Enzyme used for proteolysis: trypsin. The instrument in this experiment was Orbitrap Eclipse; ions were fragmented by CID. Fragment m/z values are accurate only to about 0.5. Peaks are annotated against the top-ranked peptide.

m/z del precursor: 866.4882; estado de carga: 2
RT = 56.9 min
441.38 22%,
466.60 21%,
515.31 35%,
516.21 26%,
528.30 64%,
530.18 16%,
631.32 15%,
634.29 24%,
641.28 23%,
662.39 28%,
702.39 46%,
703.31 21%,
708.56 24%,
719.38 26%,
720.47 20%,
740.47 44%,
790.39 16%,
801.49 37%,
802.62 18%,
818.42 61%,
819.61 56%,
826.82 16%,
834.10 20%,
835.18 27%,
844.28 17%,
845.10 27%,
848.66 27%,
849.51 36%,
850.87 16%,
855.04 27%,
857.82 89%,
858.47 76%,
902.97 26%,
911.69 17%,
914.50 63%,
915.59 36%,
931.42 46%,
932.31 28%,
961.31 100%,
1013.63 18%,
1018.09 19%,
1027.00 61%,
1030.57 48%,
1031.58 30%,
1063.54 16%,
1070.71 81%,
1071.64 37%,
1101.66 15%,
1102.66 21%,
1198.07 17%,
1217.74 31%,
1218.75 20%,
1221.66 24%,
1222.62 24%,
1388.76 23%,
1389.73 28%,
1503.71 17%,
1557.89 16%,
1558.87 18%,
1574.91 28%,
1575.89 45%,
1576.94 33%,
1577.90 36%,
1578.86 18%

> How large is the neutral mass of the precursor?
M = (m/z − 1.00728) × 2 = 1730.962 Da.

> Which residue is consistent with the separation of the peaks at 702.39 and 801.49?
It works out to 99.10, which fits valine (V) (residue mass 99.07).

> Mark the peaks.
530.18 (y5), 631.32 (y6), 702.39 (y7), 801.49 (y8), 914.50 (y9), 1013.63 (y10), 1070.71 (y11), 1217.74 (y12), 1388.76 (y14), 515.31 (b3), 662.39 (b4), 719.38 (b5), 818.42 (b6), 931.42 (b7), 1030.57 (b8), 1101.66 (b9), 1557.89 (b14), 634.29 (a4), 790.39 (a6), 857.82 (prec-H2O++), 858.47 (prec-NH3++), 703.31 (y7 13C), 802.62 (y8 13C), 915.59 (y9 13C), 932.31 (b7 13C), 1031.58 (b8 13C), 1071.64 (y11 13C), 1218.75 (y12 13C), 1558.87 (b14 13C)

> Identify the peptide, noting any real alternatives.
(tmt)-NGNFGVLVATNVAAR
Confidence: very strong
Not ruled out: -

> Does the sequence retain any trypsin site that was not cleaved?
Missed sites: 0.

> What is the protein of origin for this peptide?
Nucleolar RNA helicase 2 (Ddx21, Q9JIK5), residues 557 to 571.

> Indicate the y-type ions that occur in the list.
y5, y6, y7, y8, y9, y10, y11, y12 and y14.

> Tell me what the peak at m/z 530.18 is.
Assignment for m/z 530.18: y5, i.e. the last 5 residues (NVAAR), charge 1+.